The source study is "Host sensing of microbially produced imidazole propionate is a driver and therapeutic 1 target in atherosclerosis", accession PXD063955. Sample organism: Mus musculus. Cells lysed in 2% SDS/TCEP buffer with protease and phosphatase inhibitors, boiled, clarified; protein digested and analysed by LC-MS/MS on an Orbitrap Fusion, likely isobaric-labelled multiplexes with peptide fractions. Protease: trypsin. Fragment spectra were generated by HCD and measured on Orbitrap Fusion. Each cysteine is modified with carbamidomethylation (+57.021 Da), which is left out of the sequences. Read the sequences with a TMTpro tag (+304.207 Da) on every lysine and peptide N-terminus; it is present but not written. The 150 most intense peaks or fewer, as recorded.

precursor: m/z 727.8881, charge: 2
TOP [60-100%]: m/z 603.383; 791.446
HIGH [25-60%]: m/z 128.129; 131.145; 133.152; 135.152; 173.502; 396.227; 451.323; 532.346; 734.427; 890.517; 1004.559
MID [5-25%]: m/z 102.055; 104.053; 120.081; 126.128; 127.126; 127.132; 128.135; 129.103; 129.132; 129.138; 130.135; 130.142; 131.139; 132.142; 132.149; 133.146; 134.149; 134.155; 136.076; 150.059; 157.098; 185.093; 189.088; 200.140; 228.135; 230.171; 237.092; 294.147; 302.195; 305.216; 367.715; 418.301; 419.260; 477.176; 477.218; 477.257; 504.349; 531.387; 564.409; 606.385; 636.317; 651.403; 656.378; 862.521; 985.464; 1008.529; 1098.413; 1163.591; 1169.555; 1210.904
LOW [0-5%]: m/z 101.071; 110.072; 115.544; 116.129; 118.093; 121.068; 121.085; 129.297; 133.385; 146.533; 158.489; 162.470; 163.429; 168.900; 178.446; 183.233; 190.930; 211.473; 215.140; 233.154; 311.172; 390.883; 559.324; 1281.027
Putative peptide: NLAMGVNLTSM
Match confidence: very strong
Formula: C55[13C]7H108N14[15N]2O19S2
Calculated mass: 1453.7594 Da
Protein: Proliferating cell nuclear antigen (Pcna, P17918)
Residues: 65-75
Annotation:
104.053,immonium M
126.128,tag reporter
127.126,tag reporter
127.132,tag reporter
128.129,tag reporter
128.135,tag reporter
129.103,int. GV-CO
129.132,tag reporter
129.138,tag reporter
130.135,tag reporter
130.142,tag reporter
131.139,tag reporter
131.145,tag reporter
132.142,tag reporter
132.149,tag reporter
133.146,tag reporter
133.152,tag reporter
134.149,tag reporter
134.155,tag reporter
135.152,tag reporter
150.059,y1
157.098,int. GV
189.088,int. TS
200.140,int. NL-CO
215.140,int. LT
228.135,int. NL
237.092,y2
305.216,cleaved tag
419.260,b1
504.349,a2
532.346,b2
603.383,b3
734.427,b4
791.446,b5
862.521,a6
890.517,b6
1004.559,b7